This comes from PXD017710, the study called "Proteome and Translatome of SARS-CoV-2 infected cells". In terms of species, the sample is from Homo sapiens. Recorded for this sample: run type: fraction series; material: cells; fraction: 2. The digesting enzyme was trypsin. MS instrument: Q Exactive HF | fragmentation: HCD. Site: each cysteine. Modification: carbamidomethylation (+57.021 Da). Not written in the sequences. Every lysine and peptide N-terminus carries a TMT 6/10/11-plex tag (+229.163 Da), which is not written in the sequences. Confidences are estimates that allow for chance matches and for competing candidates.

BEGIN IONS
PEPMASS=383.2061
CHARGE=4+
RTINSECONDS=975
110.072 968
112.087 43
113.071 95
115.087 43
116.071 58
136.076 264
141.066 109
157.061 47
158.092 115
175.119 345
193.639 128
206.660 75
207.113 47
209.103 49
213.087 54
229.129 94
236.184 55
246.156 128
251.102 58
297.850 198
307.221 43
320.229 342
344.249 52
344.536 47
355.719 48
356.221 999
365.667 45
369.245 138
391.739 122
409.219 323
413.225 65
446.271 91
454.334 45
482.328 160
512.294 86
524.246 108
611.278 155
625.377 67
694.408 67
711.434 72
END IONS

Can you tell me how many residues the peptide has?
11 residues long.

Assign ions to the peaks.
175.119  y1
246.156  y2
409.219  y3
524.246  y4
611.278  y5
193.639  b1^2
711.434  b4
356.221  b4^2
391.739  b5^2
158.092  y1-NH3
229.129  y2-NH3
365.667  y6-H2O^2
482.328  b2-NH3
694.408  b4-NH3
209.103  internal AH
213.087  internal PD
110.072  immonium H
112.087  immonium R-NH3
136.076  immonium Y

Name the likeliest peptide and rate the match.
RLPDAHSDYAR
How sure: confident, 99%
Close rivals: none close

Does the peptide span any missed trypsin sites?
1, C-terminal to R1.